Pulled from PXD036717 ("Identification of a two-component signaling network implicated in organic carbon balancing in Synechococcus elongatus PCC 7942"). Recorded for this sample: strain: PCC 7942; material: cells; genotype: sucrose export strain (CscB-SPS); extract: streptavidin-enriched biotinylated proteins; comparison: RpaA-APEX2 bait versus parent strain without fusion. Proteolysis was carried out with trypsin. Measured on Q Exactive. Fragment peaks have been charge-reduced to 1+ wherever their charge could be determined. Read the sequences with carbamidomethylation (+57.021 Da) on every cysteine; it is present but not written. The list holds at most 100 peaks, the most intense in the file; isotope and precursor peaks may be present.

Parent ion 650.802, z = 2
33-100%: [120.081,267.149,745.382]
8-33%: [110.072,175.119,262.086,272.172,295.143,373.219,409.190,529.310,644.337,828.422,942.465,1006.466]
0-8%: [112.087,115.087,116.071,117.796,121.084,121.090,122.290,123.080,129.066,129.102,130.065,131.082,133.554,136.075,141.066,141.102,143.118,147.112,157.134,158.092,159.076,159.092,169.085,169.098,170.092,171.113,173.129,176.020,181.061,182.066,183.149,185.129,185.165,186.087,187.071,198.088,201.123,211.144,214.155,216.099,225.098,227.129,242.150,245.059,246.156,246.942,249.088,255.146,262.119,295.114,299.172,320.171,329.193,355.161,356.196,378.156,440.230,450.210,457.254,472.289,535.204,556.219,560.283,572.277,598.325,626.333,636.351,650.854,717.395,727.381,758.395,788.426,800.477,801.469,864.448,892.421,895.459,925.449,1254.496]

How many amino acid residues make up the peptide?
11 residues.

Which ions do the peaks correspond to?
y1 +R (175.119), y2 +P (272.172), y3 +T (373.219), y4 +V (472.289), y5 +G (529.310), y6 +N(deam) (644.337), y7 +T (745.382), y8 +M(ox) (892.421), y9 +N (1006.466), b2 +FF (295.143), b3 +N (409.190), b4 +M(ox) (556.219), y1-17 (158.092), y2-17 (255.146), y3-17 (356.196), y6-18 (626.333), y7-18 (727.381), y8-64 (828.422), y9-64 (942.465), a2 (267.149), int(VT-28) (173.129), int(VT) (201.123), int(NM(ox)) (262.086), int(FN) (262.119), immonium R-17 (112.087), immonium F (120.081), immonium F 13C (121.084)

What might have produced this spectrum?
FFNM(ox)TN(deam)GVTPR (confidence 0.99)

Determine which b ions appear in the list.
b2, b3 and b4.

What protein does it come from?
Alpha-1,4 glucan phosphorylase (Synpcc7942_0244, Q31RP3), residues 485 to 495 (other genes whose proteins hold it: 1).

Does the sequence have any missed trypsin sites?
Zero missed sites.

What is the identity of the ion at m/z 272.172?
The m/z 272.172 peak is y2, meaning the last 2 residues (PR), charge 1+.